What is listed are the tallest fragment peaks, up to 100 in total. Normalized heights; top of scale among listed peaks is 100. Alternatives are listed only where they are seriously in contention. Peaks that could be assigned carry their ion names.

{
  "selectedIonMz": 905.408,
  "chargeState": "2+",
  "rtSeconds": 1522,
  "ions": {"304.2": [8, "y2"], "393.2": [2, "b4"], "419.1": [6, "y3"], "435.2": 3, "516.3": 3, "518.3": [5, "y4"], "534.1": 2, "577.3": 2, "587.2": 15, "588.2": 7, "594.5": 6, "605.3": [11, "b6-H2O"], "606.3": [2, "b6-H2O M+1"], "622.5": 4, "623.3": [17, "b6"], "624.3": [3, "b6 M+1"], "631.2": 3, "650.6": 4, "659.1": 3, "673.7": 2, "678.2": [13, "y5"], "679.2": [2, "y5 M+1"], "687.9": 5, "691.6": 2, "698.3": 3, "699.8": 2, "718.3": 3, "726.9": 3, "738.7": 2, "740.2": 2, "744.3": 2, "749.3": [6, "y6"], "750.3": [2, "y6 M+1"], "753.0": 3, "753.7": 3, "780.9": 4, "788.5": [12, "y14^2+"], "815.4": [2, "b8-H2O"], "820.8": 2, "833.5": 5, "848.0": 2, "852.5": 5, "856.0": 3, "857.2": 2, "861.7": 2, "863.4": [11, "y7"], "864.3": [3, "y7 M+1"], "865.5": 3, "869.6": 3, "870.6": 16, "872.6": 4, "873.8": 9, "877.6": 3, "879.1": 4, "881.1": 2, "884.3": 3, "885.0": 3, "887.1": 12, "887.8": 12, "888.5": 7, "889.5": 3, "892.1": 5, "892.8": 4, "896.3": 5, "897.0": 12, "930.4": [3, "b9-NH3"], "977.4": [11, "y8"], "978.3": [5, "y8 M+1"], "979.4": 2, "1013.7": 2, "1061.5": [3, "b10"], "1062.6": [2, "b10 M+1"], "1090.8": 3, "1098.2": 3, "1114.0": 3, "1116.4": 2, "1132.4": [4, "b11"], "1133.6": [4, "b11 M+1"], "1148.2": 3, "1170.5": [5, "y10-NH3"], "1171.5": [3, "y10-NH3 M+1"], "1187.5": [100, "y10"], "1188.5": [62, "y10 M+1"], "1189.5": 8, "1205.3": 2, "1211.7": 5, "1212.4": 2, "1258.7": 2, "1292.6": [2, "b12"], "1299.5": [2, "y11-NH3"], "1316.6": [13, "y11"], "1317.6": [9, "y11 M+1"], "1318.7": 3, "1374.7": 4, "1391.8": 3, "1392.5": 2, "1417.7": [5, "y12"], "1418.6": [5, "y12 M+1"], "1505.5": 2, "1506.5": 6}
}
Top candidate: AYASTEPLNNAC[Carbamidomethyl]VDER, probability 99%
PTMs: carbamidomethylation on C12; Formula: C74H116N22O29S; Monoisotopic mass: 1808.7999 Da; Source protein: MurNAc-LAA domain-containing protein (B2M23_07270, A0AAC9W2P0); Residues: 892-907; Taxon: Eubacterium limosum

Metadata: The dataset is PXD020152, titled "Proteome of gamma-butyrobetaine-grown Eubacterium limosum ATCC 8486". The biological source of the sample is Eubacterium limosum. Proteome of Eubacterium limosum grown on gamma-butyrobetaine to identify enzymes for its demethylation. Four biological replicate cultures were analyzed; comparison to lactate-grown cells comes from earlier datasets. Sample conditions: strain: ATCC 8486; genome: CP019962.1; material: cells; treatment: gamma-butyrobetaine as growth substrate; dose: 50 mM; medium: defined anaerobic low salt medium. Digestion enzyme: trypsin. The instrument used was Orbitrap Fusion. Low-resolution MS/MS; allow 0.5 m/z on fragment masses.